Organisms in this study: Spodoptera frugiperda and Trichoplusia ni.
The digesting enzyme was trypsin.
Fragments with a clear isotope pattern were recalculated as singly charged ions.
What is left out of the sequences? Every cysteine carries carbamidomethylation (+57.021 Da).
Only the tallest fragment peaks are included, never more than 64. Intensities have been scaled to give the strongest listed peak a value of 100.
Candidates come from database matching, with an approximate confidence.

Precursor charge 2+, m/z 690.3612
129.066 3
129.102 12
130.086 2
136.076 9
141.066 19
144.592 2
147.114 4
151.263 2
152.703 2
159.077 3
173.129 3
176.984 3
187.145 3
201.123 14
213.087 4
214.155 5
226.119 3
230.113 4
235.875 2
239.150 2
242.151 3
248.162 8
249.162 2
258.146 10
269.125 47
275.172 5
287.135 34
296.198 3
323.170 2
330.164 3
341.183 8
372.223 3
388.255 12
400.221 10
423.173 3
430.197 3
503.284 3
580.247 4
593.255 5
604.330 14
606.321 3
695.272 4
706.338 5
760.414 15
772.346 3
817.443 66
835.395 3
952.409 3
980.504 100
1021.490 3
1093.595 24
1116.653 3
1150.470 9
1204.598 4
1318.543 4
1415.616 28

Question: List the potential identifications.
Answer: GTQIYGGVTDIQK
How sure: 99%

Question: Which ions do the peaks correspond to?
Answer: 147.11 -> y1; 275.17 -> y2; 388.26 -> y3; 503.28 -> y4; 604.33 -> y5; 760.41 -> y7; 817.44 -> y8; 980.50 -> y9; 1093.60 -> y10; 159.08 -> b2; 287.14 -> b3; 400.22 -> b4; 129.10 -> y1-H2O; 130.09 -> y1-NH3; 258.15 -> y2-NH3; 141.07 -> b2-H2O; 269.13 -> b3-H2O; 372.22 -> a4; 173.13 -> int VT-CO; 201.12 -> int VT; 214.16 -> int QI-CO; 230.11 -> int TQ; 242.15 -> int QI; 330.16 -> int TDI; 136.08 -> Imm-Y

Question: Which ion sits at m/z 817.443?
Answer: The ion observed at m/z 817.443 is y8. It represents the last 8 residues (GGVTDIQK), charge 1+.